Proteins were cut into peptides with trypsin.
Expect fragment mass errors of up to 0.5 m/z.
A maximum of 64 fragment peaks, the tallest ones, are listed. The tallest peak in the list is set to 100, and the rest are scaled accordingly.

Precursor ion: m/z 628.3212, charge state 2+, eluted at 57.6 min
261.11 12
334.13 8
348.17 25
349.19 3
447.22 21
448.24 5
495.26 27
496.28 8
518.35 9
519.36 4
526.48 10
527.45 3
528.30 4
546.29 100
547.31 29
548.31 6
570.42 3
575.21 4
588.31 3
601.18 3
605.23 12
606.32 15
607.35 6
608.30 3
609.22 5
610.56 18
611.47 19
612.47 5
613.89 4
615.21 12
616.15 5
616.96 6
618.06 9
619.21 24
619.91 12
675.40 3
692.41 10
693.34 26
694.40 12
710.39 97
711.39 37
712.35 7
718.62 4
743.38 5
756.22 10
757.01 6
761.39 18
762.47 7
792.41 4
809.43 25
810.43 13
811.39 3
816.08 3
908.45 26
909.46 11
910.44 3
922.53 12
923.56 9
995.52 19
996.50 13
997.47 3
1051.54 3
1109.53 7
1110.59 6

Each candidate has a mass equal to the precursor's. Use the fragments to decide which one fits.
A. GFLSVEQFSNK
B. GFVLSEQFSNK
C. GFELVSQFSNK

Choice C, GFELVSQFSNK.

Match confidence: 99%
Fragment assignments:
261.11	y2
334.13	b3
348.17	y3
447.22	b4
448.24	b4 iso1
495.26	y4
496.28	y4 iso1
518.35	a5
526.48	y9++
528.30	b5-H2O
546.29	b5
547.31	b5 iso1
606.32	y5-NH3
607.35	y5-NH3 iso1
619.21	parent-H2O++
693.34	y6-NH3
694.40	y6-NH3 iso1
710.39	y6
711.39	y6 iso1
743.38	b7-H2O
761.39	b7
762.47	b7 iso1
792.41	y7-NH3
809.43	y7
810.43	y7 iso1
908.45	b8
909.46	b8 iso1
922.53	y8
923.56	y8 iso1
995.52	b9
996.50	b9 iso1
1051.54	y9
1109.53	b10
1110.59	b10 iso1